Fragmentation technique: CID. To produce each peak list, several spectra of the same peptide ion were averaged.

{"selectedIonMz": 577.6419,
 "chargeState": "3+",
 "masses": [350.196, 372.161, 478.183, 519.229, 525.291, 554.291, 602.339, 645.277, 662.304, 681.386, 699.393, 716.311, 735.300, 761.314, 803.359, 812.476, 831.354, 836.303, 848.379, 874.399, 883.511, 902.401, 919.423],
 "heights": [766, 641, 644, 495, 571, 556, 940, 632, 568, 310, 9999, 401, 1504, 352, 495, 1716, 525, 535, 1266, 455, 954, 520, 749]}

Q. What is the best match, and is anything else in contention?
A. AWNFTDLALPNDLIK (99%)

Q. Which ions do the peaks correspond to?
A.
602.34: y5
699.39: y6
350.20: y6^2+
812.48: y7
883.51: y8
372.16: b3
519.23: b4
735.30: b6
848.38: b7
919.42: b8
681.39: y6-18
831.35: b7-17
902.40: b8-17
478.18: internal NFTD

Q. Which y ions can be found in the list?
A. y5, y6, y7 and y8.

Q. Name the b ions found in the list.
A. b3, b4, b6, b7 and b8.

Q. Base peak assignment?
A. What appears at m/z 699.393 is y6, namely the last 6 residues (PNDLIK), charge 1+.